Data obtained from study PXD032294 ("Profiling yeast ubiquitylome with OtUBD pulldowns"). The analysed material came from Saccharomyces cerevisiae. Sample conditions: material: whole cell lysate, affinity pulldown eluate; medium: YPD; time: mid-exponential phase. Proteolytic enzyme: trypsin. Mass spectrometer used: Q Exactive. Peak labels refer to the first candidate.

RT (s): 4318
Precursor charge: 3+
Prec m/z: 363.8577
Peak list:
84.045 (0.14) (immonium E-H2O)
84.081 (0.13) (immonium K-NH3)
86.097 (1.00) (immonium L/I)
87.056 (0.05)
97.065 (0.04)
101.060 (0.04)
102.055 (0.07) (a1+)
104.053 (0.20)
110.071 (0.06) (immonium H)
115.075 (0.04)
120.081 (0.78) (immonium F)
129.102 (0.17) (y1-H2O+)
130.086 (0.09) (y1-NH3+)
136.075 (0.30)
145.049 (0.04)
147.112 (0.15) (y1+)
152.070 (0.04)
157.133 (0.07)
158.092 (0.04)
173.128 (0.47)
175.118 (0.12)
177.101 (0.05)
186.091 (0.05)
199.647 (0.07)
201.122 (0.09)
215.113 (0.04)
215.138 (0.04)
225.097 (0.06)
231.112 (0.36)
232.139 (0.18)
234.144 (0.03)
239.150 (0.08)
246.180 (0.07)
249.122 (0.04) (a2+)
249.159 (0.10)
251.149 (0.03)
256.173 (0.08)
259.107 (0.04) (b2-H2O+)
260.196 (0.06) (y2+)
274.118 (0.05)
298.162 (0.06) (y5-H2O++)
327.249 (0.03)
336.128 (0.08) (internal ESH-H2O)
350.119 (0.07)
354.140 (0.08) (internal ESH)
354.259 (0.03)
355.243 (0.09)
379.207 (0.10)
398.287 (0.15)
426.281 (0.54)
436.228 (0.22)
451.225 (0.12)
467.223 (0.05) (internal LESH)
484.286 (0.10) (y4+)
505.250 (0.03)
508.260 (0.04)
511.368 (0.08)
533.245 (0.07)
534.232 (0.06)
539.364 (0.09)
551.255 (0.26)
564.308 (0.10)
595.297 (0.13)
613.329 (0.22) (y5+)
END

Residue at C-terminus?
The residue is lysine (K).

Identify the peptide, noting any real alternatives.
EFSLESHIK
Certainty: 95%

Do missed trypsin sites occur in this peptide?
It has none.

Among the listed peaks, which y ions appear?
y1, y2, y4 and y5.

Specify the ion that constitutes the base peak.
The peak at m/z 86.097 belongs to immonium L/I, i.e. the immonium ion of leucine or isoleucine.